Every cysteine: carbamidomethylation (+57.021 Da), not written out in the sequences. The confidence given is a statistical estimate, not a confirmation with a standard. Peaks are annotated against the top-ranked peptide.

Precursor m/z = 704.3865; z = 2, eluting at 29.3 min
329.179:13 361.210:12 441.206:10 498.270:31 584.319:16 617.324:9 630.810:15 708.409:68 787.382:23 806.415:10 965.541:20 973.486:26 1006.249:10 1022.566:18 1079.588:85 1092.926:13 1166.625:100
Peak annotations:
  329.179 b4
  361.210 y3
  498.270 y4
  708.409 y6
  965.541 y9
  1022.566 y10
  1079.588 y11
  1166.625 y12
Top hit: AGISGGGSLPIHVDK
Probability correct: 99%
Could also be: nothing close
Mods: none; Chemical formula: C61H102N18O20; Theoretical neutral mass: 1406.7518 Da; Mass error: +4.7 ppm; Explained intensity: 73%; Backbone bonds with an ion: 7 of 14; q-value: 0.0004; Order not fixed by the main ion series: A1-I3, G7-L9, P10-I11, V13-K15

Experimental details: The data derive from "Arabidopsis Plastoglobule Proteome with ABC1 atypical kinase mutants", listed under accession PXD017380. Organism of origin: Arabidopsis thaliana. Digest: trypsin. Acquisition instrument: Q Exactive.